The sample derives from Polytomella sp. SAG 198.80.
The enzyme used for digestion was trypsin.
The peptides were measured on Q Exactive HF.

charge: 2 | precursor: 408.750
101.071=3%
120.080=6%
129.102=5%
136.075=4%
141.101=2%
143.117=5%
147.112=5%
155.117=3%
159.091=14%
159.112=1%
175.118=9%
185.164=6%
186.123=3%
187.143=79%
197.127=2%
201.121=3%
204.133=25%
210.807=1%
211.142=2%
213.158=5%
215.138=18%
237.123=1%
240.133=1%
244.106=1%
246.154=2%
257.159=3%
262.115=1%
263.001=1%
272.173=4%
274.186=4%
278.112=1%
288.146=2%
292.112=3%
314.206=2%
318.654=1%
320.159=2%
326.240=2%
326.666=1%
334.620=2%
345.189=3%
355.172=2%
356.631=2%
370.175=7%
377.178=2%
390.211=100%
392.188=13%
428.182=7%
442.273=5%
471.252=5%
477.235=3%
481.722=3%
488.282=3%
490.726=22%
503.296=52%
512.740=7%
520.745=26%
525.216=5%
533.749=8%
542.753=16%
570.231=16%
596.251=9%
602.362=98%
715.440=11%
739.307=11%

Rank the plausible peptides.
1. TLVLWGK (firm)

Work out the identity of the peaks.
129.102 -> y1-H2O, 147.112 -> y1, 159.091 -> immonium W, 185.164 -> internal LV-CO, 186.123 -> y2-H2O, 187.143 -> a2, 197.127 -> b2-H2O, 204.133 -> y2, 213.158 -> internal LV, 215.138 -> b2, 244.106 -> internal WG, 314.206 -> b3, 326.240 -> internal LVL, 390.211 -> y3, 503.296 -> y4, 602.362 -> y5, 715.440 -> y6